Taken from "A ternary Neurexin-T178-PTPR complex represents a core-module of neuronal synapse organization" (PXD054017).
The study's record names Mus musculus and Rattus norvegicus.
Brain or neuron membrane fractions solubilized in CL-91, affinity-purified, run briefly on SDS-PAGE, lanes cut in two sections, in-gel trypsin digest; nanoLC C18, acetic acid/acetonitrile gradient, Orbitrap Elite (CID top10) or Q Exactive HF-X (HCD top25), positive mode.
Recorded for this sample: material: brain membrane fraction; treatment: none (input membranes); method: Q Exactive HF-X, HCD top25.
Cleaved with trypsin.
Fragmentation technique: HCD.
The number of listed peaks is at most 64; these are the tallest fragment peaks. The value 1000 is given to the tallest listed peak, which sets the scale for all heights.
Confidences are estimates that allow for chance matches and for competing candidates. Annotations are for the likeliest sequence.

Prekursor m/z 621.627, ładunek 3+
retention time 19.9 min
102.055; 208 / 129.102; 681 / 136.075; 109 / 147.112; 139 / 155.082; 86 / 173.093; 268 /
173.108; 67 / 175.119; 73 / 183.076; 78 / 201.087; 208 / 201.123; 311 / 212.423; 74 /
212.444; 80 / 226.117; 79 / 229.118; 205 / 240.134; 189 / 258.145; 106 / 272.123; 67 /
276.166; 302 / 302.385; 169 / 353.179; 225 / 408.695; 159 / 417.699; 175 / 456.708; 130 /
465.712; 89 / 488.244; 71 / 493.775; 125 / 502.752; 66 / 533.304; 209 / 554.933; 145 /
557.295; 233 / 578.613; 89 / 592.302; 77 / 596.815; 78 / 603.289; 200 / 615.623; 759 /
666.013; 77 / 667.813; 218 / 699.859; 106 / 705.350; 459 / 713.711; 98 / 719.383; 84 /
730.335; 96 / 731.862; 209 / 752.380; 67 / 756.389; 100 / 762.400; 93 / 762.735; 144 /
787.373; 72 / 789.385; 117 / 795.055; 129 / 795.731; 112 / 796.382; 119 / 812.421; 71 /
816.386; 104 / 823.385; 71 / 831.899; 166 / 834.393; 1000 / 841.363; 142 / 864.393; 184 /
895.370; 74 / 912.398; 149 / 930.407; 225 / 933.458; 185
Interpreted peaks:
m/z 175.119: y1 +R
m/z 276.166: y2 +T
m/z 533.304: y4 +KE
m/z 705.350: y6 +GD
m/z 353.179: y6(2+)
m/z 834.393: y7 +E
m/z 417.699: y7(2+)
m/z 933.458: y8 +V
m/z 502.752: y9(2+) +A
m/z 603.289: y11(2+) +SN
m/z 667.813: y12(2+) +E
m/z 731.862: y13(2+) +K
m/z 796.382: y14(2+) +E
m/z 831.899: y15(2+) +A
m/z 554.933: y15(3+)
m/z 578.613: y16(3+) +A
m/z 201.087: b2 +EA
m/z 272.123: b3 +A
m/z 930.407: b9
m/z 465.712: b9(2+)
m/z 816.386: y7-18
m/z 408.695: y7-18(2+)
m/z 787.373: y14-18(2+)
m/z 823.385: y15-17(2+)
m/z 183.076: b2-18
m/z 841.363: b8-18
m/z 912.398: b9-18
m/z 456.708: b9-18(2+)
m/z 102.055: a1
m/z 173.093: a2
m/z 615.623: precursor-18(3+)
m/z 201.123: internal VE-28
m/z 229.118: internal VE
m/z 240.134: internal EK-18
m/z 258.145: internal EK
Shortlist:
* EAAEKESNAVEGDKETR [confident, 99%]
Modified residues: none; Theoretical neutral mass: 1861.8654 Da; Intensity explained: 67%; Bonds covered: 13 of 16; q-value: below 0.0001; From protein: Voltage-dependent N-type calcium channel subunit alpha-1B (Cacna1b, O55017); Species: Mus musculus; Neutral mass: 1861.859 Da; Residues whose order the peaks leave open: S7-N8, G12-D13, K14-E15